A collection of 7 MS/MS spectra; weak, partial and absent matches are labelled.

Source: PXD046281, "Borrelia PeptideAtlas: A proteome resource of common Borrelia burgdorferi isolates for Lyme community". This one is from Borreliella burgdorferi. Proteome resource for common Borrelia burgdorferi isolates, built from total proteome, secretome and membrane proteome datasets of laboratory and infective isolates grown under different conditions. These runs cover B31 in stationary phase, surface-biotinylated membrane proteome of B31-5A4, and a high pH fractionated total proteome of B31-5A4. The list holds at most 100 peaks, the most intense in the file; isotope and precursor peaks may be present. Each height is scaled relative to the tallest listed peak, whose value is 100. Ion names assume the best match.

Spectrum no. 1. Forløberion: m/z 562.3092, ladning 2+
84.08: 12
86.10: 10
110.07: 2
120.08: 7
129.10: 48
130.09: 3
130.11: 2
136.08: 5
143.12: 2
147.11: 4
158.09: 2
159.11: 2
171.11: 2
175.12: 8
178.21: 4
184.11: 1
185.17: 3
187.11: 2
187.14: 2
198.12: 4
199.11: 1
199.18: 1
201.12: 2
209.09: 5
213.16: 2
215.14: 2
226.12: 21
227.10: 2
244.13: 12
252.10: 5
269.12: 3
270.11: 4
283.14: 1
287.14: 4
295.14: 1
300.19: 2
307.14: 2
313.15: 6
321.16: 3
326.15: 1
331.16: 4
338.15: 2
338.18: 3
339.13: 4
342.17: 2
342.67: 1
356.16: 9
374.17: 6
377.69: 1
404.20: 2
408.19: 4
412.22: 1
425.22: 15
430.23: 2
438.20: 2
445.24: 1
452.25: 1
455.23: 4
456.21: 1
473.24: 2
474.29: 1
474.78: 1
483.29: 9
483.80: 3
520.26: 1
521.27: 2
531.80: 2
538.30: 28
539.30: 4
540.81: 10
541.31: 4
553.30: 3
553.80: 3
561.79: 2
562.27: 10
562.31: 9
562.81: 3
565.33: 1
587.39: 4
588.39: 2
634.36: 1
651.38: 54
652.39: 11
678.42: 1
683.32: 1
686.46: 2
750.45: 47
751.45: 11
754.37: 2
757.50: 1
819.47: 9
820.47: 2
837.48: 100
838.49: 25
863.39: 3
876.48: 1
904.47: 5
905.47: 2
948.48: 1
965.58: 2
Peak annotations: 175.12 = y1 +R, 338.18 = y2 +Y, 425.22 = y3 +S, 538.30 = y4 +L, 651.38 = y5 +L, 750.45 = y6 +V, 837.48 = y7 +S, 965.58 = y8 +K, 483.29 = y8^2+, 158.09 = y1-17, 321.16 = y2-17, 408.19 = y3-17, 521.27 = y4-17, 634.36 = y5-17, 819.47 = y7-18, 474.29 = y8-18^2+, 474.78 = y8-17^2+, 553.30 = prec-17^2+, 159.11 = int SV-28, 185.17 = int VL-28, 187.11 = int SV, 201.12 = int LS, 213.16 = int VL, 300.19 = int SVL, 84.08 = imm K-17, 86.10 = imm L/I, 136.08 = imm Y, 483.80 = y8^2+ isotope, 539.30 = y4 isotope, 553.80 = prec-17^2+ isotope, 652.39 = y5 isotope, 751.45 = y6 isotope, 820.47 = y7-18 isotope, 838.49 = y7 isotope
Likeliest peptide: (ac)-DKSVLLSYR at M+1
Estimated confidence: 0.90
Backbone bonds with an ion: 8 of 8
Residues the ladder does not order: none

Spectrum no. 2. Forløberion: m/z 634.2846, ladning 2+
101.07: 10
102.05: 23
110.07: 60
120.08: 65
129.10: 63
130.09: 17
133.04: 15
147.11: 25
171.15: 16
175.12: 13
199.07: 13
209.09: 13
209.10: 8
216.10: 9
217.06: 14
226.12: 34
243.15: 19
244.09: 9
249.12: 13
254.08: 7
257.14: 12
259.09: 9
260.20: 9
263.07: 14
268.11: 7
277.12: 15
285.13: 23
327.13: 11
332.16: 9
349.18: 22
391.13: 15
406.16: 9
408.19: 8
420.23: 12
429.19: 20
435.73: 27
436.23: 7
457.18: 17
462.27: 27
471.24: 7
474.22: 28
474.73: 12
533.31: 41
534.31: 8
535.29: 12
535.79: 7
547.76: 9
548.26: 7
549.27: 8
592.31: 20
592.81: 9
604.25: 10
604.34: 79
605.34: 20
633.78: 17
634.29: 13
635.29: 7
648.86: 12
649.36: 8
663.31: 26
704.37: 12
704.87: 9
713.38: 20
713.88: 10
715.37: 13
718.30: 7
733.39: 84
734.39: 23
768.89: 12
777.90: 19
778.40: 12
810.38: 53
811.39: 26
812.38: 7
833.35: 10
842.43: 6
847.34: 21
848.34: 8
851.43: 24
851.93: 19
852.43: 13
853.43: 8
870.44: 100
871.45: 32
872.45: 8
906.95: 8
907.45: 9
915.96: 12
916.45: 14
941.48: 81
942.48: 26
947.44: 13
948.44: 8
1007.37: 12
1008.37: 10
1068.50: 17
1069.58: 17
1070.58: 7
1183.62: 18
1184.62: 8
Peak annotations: 147.11 = y1 +K, 260.20 = y2 +I, 420.23 = y3 +C(cam), 549.27 = y4 +E, 663.31 = y5 +N, 332.16 = y5^2+, 810.38 = y6 +F, 947.44 = y7 +H, 474.22 = y7^2+, 547.76 = y8^2+ +F, 457.18 = b4, 604.25 = b5 +F, 718.30 = b6 +N, 847.34 = b7 +E, 1007.37 = b8 +C(cam), 129.10 = y1-18, 130.09 = y1-17, 429.19 = a4, 633.78 = prec^2+, 102.05 = imm E, 110.07 = imm H, 120.08 = imm F, 133.04 = imm C(cam), 474.73 = y7^2+ isotope, 548.26 = y8^2+ isotope, 634.29 = prec^2+ isotope, 811.39 = y6 isotope, 812.38 = y6 2nd isotope, 848.34 = b7 isotope, 948.44 = y7 isotope, 1008.37 = b8 isotope
Likeliest peptide: GDFHFNEC(cam)IK at M+1
Estimated confidence: 0.99
Backbone bonds with an ion: 8 of 9
Residues the ladder does not order: G1-D2

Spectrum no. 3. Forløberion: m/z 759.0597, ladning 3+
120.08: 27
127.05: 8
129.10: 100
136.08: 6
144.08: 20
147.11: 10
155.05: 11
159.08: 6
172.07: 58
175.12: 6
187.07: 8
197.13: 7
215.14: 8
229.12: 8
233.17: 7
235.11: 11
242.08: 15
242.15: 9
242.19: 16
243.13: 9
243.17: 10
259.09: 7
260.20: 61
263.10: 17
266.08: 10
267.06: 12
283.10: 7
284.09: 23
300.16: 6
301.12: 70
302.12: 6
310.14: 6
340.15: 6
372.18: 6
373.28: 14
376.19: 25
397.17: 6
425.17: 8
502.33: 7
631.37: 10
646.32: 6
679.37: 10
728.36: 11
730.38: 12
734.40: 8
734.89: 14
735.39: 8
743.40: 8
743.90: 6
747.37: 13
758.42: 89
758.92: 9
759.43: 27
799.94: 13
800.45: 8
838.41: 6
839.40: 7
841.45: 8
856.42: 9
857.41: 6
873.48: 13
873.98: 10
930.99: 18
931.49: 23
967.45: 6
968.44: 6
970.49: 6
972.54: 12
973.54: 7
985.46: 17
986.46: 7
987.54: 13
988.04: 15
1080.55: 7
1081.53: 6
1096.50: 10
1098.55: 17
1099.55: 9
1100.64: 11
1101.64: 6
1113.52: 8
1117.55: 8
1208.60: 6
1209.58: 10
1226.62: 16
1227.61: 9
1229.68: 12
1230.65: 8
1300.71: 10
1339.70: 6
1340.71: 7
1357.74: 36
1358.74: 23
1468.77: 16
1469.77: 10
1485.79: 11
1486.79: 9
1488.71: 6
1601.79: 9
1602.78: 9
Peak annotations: nothing assigned
Likeliest peptide: no peptide assigned

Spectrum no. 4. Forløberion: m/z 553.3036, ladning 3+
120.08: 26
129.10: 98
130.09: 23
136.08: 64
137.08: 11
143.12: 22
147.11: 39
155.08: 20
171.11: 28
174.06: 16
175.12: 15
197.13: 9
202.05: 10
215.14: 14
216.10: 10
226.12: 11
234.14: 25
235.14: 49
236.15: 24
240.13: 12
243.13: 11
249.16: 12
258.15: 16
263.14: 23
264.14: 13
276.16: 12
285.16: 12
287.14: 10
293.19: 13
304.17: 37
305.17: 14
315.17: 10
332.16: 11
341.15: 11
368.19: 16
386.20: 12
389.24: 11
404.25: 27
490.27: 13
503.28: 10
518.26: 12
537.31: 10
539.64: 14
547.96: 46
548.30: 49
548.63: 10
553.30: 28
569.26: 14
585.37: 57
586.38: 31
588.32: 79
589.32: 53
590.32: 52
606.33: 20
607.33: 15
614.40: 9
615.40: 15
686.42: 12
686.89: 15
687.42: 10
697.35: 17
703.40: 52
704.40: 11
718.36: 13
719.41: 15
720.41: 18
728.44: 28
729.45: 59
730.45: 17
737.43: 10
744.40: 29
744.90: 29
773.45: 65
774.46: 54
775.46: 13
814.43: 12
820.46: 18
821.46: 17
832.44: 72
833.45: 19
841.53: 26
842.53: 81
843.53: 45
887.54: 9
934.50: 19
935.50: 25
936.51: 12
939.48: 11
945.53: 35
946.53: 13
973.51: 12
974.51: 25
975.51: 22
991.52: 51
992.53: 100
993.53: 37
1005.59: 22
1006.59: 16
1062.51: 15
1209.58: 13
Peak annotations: 147.11 = y1 +K, 276.16 = y2 +E, 389.24 = y3 +L, 503.28 = y4 +N, 703.40 = y6 +IS, 832.44 = y7 +E, 945.53 = y8 +L, 537.31 = y9^2+ +K, 686.89 = y12^2+ +ALD, 744.40 = y13^2+ +D, 171.11 = b1 +(ac)-K, 129.10 = y1-18, 130.09 = y1-17, 814.43 = y7-18, 143.12 = a1, 258.15 = a2, 553.30 = prec^3+, 315.17 = int ISN, 704.40 = y6 isotope, 744.90 = y13^2+ isotope, 833.45 = y7 isotope, 946.53 = y8 isotope
Likeliest peptide: (ac)-KDALDKLEISNLEK
Estimated confidence: 0.99
Backbone bonds with an ion: 10 of 13
Residues the ladder does not order: A3-D5, I9-S10

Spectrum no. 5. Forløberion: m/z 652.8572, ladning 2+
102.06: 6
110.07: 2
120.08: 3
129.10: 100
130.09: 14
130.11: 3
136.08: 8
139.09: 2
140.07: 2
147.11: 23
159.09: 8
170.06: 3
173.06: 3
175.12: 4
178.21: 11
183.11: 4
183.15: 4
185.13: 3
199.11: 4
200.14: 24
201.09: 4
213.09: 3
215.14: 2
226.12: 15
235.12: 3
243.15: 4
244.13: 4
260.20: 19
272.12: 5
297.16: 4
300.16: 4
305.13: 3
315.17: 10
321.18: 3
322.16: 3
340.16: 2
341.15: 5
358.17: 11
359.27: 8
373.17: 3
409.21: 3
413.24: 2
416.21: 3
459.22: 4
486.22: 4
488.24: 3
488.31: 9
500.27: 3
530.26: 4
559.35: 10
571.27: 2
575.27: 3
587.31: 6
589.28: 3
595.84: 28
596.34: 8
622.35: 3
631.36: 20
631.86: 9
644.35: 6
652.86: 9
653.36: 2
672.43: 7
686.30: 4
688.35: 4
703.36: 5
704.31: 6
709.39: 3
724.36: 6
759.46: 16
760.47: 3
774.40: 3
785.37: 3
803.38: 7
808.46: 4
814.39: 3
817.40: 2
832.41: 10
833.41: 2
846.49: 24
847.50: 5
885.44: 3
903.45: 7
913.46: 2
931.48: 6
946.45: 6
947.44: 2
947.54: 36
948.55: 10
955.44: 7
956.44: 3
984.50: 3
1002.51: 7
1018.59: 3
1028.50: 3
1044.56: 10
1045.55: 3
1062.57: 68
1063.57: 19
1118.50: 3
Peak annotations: 147.11 = y1 +K, 260.20 = y2 +I, 359.27 = y3 +V, 488.31 = y4 +E, 559.35 = y5 +A, 672.43 = y6 +L, 759.46 = y7 +S, 846.49 = y8 +S, 947.54 = y9 +T, 1062.57 = y10 +D, 595.84 = y11^2+ +K, 129.10 = y1-18, 130.09 = y1-17, 1045.55 = y10-17, 300.16 = int AEV, 413.24 = int LAEV, 102.06 = imm E, 130.11 = y1-18 isotope, 596.34 = y11^2+ isotope, 760.47 = y7 isotope, 847.50 = y8 isotope, 948.55 = y9 isotope, 1063.57 = y10 isotope
Likeliest peptide: (ac)-AKDTSSLAEVIK at M+1
Estimated confidence: 0.90
Backbone bonds with an ion: 11 of 11
Residues the ladder does not order: none

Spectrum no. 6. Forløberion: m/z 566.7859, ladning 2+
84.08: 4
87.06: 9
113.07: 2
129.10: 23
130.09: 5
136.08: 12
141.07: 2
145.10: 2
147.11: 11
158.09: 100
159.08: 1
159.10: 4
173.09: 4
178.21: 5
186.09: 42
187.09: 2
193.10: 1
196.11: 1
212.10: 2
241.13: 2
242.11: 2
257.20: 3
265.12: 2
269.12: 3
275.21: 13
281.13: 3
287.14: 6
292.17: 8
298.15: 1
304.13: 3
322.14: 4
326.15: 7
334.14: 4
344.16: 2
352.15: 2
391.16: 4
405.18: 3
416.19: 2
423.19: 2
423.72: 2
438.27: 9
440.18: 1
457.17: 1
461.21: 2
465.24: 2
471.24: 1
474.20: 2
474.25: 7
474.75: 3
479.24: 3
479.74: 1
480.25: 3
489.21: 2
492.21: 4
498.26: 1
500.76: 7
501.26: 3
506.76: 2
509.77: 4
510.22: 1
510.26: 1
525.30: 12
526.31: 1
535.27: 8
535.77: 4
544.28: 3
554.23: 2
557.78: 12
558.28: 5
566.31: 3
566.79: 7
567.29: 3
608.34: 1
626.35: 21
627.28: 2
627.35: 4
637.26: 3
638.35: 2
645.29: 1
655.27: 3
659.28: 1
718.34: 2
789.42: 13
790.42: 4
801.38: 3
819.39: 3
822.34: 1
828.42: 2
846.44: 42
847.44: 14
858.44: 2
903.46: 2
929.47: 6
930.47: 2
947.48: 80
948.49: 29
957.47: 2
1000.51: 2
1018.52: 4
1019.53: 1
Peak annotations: nothing assigned
Likeliest peptide: unknown

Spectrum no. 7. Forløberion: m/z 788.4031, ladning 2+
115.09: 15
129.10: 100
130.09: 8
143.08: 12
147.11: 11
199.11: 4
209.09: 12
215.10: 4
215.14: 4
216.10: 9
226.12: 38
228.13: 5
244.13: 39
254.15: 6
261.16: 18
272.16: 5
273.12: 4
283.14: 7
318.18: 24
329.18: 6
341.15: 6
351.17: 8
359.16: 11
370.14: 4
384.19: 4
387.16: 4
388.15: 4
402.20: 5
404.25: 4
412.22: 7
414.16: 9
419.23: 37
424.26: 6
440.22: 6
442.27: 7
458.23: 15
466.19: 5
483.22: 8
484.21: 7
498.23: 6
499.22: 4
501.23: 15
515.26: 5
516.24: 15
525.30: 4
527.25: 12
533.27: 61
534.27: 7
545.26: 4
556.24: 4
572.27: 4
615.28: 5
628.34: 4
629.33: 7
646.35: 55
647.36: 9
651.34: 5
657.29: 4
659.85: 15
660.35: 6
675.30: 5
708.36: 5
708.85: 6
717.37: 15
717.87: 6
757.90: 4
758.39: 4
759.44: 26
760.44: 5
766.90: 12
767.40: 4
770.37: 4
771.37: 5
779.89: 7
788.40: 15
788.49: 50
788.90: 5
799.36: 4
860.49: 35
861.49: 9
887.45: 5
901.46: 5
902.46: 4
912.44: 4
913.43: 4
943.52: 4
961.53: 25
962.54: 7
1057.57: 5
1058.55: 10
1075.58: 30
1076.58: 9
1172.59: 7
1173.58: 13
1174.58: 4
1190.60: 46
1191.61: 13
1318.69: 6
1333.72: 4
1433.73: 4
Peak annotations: 147.11 = y1 +K, 261.16 = y2 +N, 318.18 = y3 +G, 419.23 = y4 +T, 533.27 = y5 +N, 646.35 = y6 +I, 759.44 = y7 +I, 860.49 = y8 +T, 961.53 = y9 +T, 1075.58 = y10 +N, 1190.60 = y11 +D, 1318.69 = y12 +K, 659.85 = y12^2+, 1433.73 = y13 +D, 717.37 = y13^2+, 629.33 = b11^2+, 129.10 = y1-18, 130.09 = y1-17, 244.13 = y2-17, 402.20 = y4-17, 515.26 = y5-18, 516.24 = y5-17, 628.34 = y6-18, 943.52 = y9-18, 1057.57 = y10-18, 1058.55 = y10-17, 1172.59 = y11-18, 1173.58 = y11-17, 651.34 = y12-17^2+, 708.36 = y13-18^2+, 708.85 = y13-17^2+, 215.14 = int TI, 216.10 = int NT, 228.13 = int IN, 273.12 = int NTG, 329.18 = int INT, 359.16 = int DKD, 387.16 = int NTGN, 442.27 = int TIIN, 534.27 = y5 isotope, 647.36 = y6 isotope, 660.35 = y12^2+ isotope, 717.87 = y13^2+ isotope, 760.44 = y7 isotope, 861.49 = y8 isotope, 962.54 = y9 isotope, 1076.58 = y10 isotope, 1174.58 = y11-17 isotope, 1191.61 = y11 isotope
Likeliest peptide: (ac)-VDKDNTTIINTGNK at M+1
Estimated confidence: 0.99
Backbone bonds with an ion: 13 of 13
Residues the ladder does not order: none